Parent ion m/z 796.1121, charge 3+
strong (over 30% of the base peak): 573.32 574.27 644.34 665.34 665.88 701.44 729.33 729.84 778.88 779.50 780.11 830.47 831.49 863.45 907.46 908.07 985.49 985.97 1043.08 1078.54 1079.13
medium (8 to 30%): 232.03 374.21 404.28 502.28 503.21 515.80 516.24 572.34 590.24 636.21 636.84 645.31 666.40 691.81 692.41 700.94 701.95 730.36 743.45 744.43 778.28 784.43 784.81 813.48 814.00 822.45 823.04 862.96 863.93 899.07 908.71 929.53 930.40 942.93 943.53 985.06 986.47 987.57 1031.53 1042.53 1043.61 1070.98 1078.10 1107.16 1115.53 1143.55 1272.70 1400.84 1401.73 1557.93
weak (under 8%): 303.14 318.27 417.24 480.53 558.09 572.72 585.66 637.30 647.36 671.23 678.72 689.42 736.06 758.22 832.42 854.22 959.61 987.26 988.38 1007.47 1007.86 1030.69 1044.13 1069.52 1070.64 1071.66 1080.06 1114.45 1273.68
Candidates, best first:
  [+304.2071]-LLDLAEALEGAGVSVAAQAAGR	high
Modified residues: a TMTpro tag on the N-terminus | Formula: C97[13C]7H177N27[15N]2O34 | Precursor error: -1.8 ppm | Cleavages seen: 14 of 21 | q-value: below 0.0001
Peak annotations: 232.03 y(2), 303.14 y(3), 374.21 y(4), 502.28 y(5), 558.09 y(13)++, 573.32 y(6), 574.27 y(6) M+1, 644.34 y(7), 645.31 y(7) M+1, 700.94 b(11)++, 729.84 b(12)++, 743.45 y(8), 744.43 y(8) M+1, 778.88 y(17)++ or b(13)++, 813.48 y(9)-NH3 or b(14)-H2O++, 822.45 b(14)++, 830.47 y(9), 831.49 y(9) M+1, 907.46 b(16)++, 929.53 y(10), 930.40 y(10) M+1, 943.53 b(17)++, 959.61 b(6), 985.49 y(21)++, 1030.69 b(7), 1043.08 b(19)++, 1078.54 b(20)++, 1272.70 b(9), 1273.68 b(9) M+1, 1400.84 b(11)

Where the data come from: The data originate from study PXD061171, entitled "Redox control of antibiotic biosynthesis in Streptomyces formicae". Sample organism: Streptomyces formicae. Sample conditions: material: whole-cell biomass; medium: SFM agar; time: 5 days growth. Digestion enzyme: trypsin. The measurements used Orbitrap Eclipse as the mass spectrometer and CID for fragmentation. Fragment tolerance: 0.5 m/z.